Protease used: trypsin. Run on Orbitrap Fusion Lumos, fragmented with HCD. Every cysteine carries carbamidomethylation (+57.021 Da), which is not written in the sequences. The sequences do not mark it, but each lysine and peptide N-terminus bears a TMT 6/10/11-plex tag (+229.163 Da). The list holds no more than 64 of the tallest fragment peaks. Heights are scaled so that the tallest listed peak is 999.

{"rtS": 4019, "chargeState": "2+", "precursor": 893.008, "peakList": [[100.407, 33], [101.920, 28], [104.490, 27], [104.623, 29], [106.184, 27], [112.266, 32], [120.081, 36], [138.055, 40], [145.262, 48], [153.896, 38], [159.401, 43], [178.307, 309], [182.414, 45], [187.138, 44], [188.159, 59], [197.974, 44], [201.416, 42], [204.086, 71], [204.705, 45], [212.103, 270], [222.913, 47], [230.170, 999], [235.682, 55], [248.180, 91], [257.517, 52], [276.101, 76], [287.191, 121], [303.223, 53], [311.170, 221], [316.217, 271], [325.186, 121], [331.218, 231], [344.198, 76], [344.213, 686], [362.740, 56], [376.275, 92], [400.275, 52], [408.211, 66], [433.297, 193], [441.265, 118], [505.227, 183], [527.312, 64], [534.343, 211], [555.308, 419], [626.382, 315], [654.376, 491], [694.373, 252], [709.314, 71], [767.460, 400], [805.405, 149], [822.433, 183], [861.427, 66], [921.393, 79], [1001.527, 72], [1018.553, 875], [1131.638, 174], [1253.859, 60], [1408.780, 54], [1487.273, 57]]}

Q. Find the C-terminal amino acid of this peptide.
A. Residue: lysine (K).

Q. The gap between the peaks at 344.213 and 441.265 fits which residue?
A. Gap: 97.052 | Match: proline (P) | Residue mass: 97.053

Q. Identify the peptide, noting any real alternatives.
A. NPNVLPVQCTGK (prob. 0.99)

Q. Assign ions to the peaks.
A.
- y1, 376.28
- y2, 433.30
- y3, 534.34
- y4, 694.37
- y5, 822.43
- y7, 1018.55
- y8, 1131.64
- b1, 344.21
- b2, 441.27
- b3, 555.31
- b4, 654.38
- b5, 767.46
- y5-NH3, 805.41
- y7-NH3, 1001.53
- a1, 316.22
- a3, 527.31
- a4, 626.38
- internal-PN, 212.10
- internal-PNV, 311.17
- internal-PVQ, 325.19
- intact tag, 230.17

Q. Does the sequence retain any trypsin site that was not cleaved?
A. None present.

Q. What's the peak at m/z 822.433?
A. Ion y5 is the peak at m/z 822.433: the last 5 residues (QCTGK), charge 1+.

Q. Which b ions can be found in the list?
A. b1, b2, b3, b4 and b5.

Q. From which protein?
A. Sodium/potassium-transporting ATPase subunit beta-1 (Atp1b1, P14094), residues 206 to 217.